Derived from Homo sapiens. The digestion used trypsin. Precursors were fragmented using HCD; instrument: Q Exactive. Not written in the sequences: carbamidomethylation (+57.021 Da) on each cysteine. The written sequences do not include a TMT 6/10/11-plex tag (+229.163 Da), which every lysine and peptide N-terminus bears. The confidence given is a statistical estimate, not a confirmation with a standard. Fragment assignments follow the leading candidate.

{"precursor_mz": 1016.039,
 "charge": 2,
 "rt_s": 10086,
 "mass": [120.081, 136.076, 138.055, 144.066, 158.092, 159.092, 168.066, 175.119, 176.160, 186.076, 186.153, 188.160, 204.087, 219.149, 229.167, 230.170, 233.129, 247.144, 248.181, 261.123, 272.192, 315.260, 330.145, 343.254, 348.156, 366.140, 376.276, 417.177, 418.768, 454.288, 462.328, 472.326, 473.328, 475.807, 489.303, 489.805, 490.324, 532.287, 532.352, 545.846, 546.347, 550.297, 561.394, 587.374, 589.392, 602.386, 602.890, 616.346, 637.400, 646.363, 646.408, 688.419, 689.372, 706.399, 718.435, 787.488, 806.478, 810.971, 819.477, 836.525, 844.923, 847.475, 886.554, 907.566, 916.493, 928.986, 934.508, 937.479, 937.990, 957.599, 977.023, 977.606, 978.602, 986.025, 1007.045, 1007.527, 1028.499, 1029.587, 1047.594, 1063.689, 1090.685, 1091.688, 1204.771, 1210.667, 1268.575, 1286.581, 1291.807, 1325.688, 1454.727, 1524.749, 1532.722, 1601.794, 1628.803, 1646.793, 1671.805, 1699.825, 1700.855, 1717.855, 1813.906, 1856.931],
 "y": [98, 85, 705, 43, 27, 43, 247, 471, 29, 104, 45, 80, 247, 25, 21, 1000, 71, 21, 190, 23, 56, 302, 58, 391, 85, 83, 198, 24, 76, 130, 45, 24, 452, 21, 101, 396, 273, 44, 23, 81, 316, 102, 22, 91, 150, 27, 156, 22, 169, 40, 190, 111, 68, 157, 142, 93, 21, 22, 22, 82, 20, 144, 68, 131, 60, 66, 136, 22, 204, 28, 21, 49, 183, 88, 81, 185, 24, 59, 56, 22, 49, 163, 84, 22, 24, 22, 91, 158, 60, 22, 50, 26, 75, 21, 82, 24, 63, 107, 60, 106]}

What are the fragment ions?
y1 at 175.119, y5 at 706.399, y13(2+) at 844.923, b1 at 343.254, b2 at 490.324, b3 at 589.392, b4 at 718.435, b5 at 847.475, b6 at 934.508, b7 at 1047.594, b8 at 1210.667, b9 at 1325.688, b10 at 1454.727, b11 at 1601.794, b12 at 1700.855, b13(2+) at 928.986, y1-NH3 at 158.092, y5-NH3 at 689.372, y13-NH3 at 1671.805, b6-H2O at 916.493, b7-H2O at 1029.587, a1 at 315.260, a2 at 462.328, a3 at 561.394, a5 at 819.477, precursor-H2O(2+) at 1007.045, precursor-NH3(2+) at 1007.527, internal EFVR at 532.287, imm(F) at 120.081, imm(Y) at 136.076, whole tag at 230.170

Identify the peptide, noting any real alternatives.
{"IFVEESIYDEFVRR": "very strong"}

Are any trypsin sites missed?
1, after R13.